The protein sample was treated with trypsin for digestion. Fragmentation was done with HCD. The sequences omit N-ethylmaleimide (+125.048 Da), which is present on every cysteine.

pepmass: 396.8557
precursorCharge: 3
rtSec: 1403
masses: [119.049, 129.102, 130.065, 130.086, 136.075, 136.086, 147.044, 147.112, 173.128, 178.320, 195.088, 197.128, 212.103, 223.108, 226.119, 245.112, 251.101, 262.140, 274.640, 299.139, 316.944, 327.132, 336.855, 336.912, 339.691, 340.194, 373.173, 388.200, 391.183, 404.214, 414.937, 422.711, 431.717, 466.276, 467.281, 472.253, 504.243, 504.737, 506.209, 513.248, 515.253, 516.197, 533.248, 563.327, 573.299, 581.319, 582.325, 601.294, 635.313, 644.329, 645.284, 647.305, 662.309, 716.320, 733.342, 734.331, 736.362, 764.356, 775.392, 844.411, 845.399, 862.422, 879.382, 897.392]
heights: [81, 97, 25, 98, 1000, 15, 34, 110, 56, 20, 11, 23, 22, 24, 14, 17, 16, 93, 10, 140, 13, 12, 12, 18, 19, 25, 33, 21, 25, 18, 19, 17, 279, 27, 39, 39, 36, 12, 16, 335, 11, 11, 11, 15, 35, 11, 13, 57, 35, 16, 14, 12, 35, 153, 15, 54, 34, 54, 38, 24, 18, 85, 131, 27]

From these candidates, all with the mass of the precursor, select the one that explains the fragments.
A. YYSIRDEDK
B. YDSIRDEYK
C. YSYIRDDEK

The answer is A. How many b and y ions does each candidate match? 11 for A, 4 for B and 8 for C.

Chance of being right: 0.99
Ions assigned: 129.102 [y1-H2O], 130.086 [y1-NH3], 136.075 [immonium Y], 147.112 [y1], 223.108 [internal YS-CO], 245.112 [y2-NH3], 251.101 [internal YS], 262.140 [y2], 299.139 [a2], 327.132 [b2], 373.173 [y3-H2O], 388.200 [y6(2+)], 391.183 [y3], 422.711 [y7-H2O(2+)], 431.717 [y7(2+)], 472.253 [internal SIRD], 504.243 [y8-H2O(2+)], 504.737 [y8-NH3(2+)], 506.209 [y4], 513.248 [y8(2+)], 645.284 [y5-NH3], 662.309 [y5], 775.392 [y6], 844.411 [y7-H2O], 845.399 [y7-NH3], 862.422 [y7]